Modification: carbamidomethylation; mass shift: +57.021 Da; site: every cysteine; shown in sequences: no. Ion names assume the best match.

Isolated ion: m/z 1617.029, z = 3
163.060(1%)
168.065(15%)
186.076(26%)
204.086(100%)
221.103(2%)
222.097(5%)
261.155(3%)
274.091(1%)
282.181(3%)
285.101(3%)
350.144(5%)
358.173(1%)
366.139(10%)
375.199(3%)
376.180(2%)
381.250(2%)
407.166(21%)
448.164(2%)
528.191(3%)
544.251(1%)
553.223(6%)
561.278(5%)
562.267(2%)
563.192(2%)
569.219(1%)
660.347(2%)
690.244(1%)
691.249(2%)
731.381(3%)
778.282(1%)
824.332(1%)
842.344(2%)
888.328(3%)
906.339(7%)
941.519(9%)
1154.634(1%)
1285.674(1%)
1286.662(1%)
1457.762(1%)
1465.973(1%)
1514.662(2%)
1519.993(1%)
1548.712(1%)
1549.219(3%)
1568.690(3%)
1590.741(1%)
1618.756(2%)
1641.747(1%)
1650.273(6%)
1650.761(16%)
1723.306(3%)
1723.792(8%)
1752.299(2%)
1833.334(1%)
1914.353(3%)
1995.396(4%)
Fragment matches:
  261.155 y3
  375.199 y4
  561.278 y5
  660.347 y6
  731.381 y7
  941.519 y9
  1154.634 y11
  1285.674 y12
  1457.762 y14
  285.101 b2
  448.164 b3
  563.192 b4
  691.249 b5
  778.282 b6
  906.339 b7
  358.173 y4-NH3
  544.251 y5-NH3
  221.103 b2-CH4SO
  842.344 b7-CH4SO
  888.328 b7-H2O
  168.065 HexNAc-2H2O
  186.076 HexNAc-H2O
  204.086 HexNAc
  366.139 HexHexNAc
  528.191 Hex2HexNAc
  1548.712 Y0^2+
  1650.273 Y1^2+
  282.181 int(PIA)
  381.250 int(VPIA)
  1549.219 Y0^2+ iso1
  1650.761 Y1^2+ iso1
Best match: M[+15.9949]HYDQSQPPYYNVTAMNVPIAVWNGGK, glycosylated (about 1753 Da of glycan, composition uncertain)
Confidence in the match: 90%
Precursor neutral mass: 4848.065 Da

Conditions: Tissue samples come in paired C and N pieces from nine donors (G2–G10), possibly cancer and adjacent normal tissue. Plasma and RB samples were processed in triplicate with additional pretreatment variants (SMSC, RPR). The proteins were cleaved with trypsin. The peptide ions were fragmented by HCD.